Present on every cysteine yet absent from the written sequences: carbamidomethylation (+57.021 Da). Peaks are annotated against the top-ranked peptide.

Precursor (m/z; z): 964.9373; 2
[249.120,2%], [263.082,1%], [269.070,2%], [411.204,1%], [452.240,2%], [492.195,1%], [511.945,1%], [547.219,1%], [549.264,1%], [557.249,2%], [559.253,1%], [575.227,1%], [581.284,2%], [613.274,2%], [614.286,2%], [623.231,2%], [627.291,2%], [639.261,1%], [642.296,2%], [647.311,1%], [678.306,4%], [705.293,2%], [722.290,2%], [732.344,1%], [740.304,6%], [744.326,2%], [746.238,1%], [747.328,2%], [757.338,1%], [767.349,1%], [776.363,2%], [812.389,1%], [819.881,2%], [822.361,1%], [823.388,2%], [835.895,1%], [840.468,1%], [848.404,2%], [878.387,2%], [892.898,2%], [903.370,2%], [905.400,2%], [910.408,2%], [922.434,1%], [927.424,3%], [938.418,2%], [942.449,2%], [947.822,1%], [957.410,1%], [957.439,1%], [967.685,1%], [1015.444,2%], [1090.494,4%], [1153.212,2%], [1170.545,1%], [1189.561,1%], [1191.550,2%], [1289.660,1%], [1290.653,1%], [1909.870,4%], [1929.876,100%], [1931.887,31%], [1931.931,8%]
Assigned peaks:
- y8, 927.424
- y9 +Y, 1090.494
- y10 +V, 1189.561
- b2 +TF, 249.120
- b6, 740.304
- y8-17, 910.408
- y15-18^2, 905.400
- b4-18, 492.195
- b5-18, 623.231
- b6-18, 722.290
What it could be:
1. TFTCMVVYGSNLDEHR | 90%
PTMs: only the fixed ones
Monoisotopic mass: 1927.8557 Da
Intensity explained: 10%
Bond coverage: 4 of 15
Protein match: Activated leukocyte cell adhesion molecule a (alcama, A0A673X5W6)
Precursor neutral mass: 1927.860 Da
Order not shown by the fragments: T1-F2, T3-V6, G9-R16

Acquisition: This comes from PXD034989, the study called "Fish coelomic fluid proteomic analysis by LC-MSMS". Protein cleavage by trypsin. Source instrument: timsTOF Pro.